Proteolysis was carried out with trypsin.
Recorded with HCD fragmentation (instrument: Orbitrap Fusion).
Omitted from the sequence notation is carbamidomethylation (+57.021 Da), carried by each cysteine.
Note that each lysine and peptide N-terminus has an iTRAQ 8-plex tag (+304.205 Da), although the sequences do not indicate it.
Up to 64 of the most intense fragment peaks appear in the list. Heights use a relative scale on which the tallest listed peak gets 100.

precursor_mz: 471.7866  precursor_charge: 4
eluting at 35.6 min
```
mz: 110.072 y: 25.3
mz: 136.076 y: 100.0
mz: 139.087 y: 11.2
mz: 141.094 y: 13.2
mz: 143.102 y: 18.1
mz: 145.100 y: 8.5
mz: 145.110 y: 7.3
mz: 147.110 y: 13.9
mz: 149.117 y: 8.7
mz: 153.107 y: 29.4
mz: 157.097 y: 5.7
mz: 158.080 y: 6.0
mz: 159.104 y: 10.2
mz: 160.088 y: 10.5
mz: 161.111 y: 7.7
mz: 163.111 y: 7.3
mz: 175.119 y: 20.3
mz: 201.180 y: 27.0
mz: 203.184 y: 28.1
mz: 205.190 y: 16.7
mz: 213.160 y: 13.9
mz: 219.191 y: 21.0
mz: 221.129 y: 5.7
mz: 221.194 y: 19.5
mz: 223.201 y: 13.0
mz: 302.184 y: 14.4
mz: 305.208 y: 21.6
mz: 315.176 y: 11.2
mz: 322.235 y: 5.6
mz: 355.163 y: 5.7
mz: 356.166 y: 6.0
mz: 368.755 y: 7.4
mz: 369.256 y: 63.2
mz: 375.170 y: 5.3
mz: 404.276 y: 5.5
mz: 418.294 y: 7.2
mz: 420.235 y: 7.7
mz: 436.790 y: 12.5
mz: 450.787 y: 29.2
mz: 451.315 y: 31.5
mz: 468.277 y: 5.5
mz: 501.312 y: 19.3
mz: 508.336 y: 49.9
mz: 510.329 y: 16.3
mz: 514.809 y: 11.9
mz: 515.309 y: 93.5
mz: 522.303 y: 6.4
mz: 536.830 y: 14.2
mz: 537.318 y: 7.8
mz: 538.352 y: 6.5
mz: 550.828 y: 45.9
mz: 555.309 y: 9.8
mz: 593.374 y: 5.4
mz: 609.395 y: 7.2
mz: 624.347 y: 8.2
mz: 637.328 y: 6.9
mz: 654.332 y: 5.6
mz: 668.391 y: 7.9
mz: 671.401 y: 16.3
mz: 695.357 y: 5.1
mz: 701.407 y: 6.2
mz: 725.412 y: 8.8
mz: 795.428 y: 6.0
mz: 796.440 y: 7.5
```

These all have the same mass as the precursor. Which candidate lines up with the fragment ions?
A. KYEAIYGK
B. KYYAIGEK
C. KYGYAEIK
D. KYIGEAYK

Answer: A (KYEAIYGK). Ion matches (b and y): 7 for A, 3 for B, 3 for C and 3 for D.

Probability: 0.99
Fragment annotation: 451.32: y1, 508.34: y2, 671.40: y3, 369.26: b1^2, 450.79: b2^2, 515.31: b3^2, 550.83: b4^2, 136.08: imm Y